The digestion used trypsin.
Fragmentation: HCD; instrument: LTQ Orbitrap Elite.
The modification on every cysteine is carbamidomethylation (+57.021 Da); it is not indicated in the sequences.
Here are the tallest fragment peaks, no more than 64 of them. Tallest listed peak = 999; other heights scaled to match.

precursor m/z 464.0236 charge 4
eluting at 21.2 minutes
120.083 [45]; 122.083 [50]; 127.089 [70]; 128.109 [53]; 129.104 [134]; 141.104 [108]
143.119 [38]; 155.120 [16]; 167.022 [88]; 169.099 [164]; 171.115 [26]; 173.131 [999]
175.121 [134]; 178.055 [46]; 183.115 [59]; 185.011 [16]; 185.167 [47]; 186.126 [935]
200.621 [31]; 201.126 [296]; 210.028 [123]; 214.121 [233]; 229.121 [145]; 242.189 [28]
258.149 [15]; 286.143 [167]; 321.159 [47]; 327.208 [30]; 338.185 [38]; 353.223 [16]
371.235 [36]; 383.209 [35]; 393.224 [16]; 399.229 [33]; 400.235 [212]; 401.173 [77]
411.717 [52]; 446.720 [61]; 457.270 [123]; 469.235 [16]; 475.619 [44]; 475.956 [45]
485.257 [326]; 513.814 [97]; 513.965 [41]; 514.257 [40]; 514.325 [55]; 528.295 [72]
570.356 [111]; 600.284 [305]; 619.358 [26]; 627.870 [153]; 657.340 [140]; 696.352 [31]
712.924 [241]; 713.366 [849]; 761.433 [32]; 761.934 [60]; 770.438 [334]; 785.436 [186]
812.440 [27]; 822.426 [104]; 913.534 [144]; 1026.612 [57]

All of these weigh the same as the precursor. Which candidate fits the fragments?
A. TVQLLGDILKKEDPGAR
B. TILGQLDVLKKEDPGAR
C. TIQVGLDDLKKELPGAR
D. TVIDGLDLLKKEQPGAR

D. b and y ions that find a matching peak: 4 for A, 3 for B, 4 for C and 17 for D.

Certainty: 0.90
Marked peaks:
* 173.13 = a2
* 770.44 = y14^2
* 201.13 = b2
* 712.92 = y13^2
* 400.24 = y4
* 785.44 = y7
* 286.14 = int IDG
* 627.87 = y11^2
* 229.12 = int ID
* 913.53 = y8
* 657.34 = y6
* 175.12 = y1
* 457.27 = y8^2
* 570.36 = y10^2
* 513.81 = y9^2
* 401.17 = int DGLD
* 528.30 = y5
* 183.12 = b2-18
* 1026.61 = y9
* 475.96 = y13^3+i
* 475.62 = y13^3
* 513.97 = y14^3
* 143.12 = int GL-28
* 383.21 = y4-17
* 399.23 = int IDGL
* 761.43 = y14-18^2
* 200.62 = y4^2
* 242.19 = int LK
* 619.36 = y11-17^2
* 171.12 = int GL
* 393.22 = y7^2
* 258.15 = int KE